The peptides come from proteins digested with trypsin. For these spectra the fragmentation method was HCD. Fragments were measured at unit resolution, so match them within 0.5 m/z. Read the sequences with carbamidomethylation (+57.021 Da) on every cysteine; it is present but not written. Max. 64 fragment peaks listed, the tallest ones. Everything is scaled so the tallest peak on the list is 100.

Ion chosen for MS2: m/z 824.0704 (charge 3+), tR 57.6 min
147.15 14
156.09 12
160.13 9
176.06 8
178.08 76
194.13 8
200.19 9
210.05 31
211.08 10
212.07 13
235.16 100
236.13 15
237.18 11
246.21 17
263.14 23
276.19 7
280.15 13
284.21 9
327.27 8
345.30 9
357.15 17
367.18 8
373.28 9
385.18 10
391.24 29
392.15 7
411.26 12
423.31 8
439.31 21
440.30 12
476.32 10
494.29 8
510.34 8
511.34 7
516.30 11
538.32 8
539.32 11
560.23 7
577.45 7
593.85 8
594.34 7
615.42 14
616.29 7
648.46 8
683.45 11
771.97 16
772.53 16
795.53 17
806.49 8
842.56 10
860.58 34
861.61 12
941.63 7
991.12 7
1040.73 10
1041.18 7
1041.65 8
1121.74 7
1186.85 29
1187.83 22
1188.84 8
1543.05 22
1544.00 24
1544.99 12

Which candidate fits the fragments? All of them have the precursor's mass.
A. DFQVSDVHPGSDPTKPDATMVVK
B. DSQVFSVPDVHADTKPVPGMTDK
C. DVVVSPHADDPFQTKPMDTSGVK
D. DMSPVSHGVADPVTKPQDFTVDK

Choice A, DFQVSDVHPGSDPTKPDATMVVK. Matched ions (b and y): 16 for A, 8 for B, 3 for C and 2 for D.

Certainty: very strong, 99%
Interpreted peaks:
mz,ion
147.15,y1
246.21,y2
345.30,y3
476.32,y4
577.45,y5
648.46,y6
860.58,y8
1186.85,y11
771.97,y15++
991.12,y19++
1040.73,y20++
263.14,b2
391.24,b3
327.27,y3-H2O
842.56,y8-H2O
560.23,b5-NH3
235.16,a2
373.28,b3-H2O or y7-H2O++
593.85,y11++ or y17+++
392.15,b3 M+1
861.61,y8 M+1
1187.83,y11 M+1